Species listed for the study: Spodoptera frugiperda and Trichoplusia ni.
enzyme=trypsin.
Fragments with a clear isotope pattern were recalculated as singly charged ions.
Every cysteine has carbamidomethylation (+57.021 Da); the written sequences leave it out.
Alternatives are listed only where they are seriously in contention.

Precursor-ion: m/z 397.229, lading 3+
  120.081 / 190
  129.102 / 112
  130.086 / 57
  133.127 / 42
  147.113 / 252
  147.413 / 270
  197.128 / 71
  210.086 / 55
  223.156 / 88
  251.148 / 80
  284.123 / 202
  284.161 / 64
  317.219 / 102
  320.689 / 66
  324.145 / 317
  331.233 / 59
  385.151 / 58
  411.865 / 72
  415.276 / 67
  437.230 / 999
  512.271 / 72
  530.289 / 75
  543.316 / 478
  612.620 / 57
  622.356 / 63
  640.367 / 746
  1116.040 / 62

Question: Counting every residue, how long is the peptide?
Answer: It contains 10 residues.

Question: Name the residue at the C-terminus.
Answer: K = lysine.

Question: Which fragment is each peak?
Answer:
y1	147.113
y3	317.219
y5	543.316
y6	640.367
y6++	320.689
b3	437.230
y1-H2O	129.102
y1-NH3	130.086
y6-H2O	622.356
y9-NH3++	530.289
int. HI-CO	223.156
int. HI	251.148
int. PEG	284.123
int. WH	324.145

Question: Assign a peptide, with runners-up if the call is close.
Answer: {"IWHIPPEGLK": "99%"}